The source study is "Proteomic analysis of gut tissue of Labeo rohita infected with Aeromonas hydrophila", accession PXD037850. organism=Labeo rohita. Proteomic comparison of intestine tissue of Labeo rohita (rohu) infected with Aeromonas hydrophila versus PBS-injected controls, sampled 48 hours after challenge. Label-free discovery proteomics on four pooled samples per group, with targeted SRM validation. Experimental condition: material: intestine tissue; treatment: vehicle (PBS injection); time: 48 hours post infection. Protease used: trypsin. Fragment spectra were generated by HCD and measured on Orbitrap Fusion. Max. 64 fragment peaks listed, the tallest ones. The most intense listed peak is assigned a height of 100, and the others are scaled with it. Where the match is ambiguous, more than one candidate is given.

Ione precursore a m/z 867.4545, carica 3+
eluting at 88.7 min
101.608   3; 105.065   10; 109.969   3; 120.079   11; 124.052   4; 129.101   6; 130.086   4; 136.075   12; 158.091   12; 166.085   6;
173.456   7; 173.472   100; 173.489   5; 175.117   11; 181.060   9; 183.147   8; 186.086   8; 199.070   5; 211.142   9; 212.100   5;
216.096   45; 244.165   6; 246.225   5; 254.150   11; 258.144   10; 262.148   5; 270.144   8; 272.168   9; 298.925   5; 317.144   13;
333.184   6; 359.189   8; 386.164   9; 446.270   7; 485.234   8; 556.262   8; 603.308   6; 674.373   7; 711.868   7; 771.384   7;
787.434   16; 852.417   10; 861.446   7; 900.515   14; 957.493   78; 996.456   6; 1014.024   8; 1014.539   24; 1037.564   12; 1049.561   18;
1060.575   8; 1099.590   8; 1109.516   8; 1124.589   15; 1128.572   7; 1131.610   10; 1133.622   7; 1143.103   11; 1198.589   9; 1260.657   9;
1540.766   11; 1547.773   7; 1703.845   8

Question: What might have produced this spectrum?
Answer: SQTSVALPIYTSDLSHLALVEEAR
How sure: very high

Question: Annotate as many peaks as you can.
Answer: 136.075: imm(Y), 158.091: y1-NH3, 175.117: y1, 183.147: internal LP-CO, 199.070: b2-NH3, 211.142: internal LP, 216.096: b2, 258.144: internal SVA, 317.144: b3, 359.189: internal TSVA, 386.164: b4-H2O, 485.234: b5-H2O, 556.262: b6-H2O, 603.308: y5, 711.868: y13-NH3²⁺, 787.434: y7, 852.417: y15²⁺, 861.446: parent-H2O³⁺, 900.515: y8, 957.493: y17²⁺, 1014.024: y18²⁺, 1037.564: y9, 1049.561: y19²⁺, 1060.575: b10, 1124.589: y10, 1133.622: y21-H2O²⁺, 1540.766: y14, 1703.845: y15

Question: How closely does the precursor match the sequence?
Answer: Error in ppm: -2.9 (calculated m/z 867.4571).

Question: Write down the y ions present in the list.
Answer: y1, y5, y7, y8, y9, y10, y14, y15, y17, y18 and y19.

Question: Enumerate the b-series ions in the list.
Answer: b2, b3 and b10.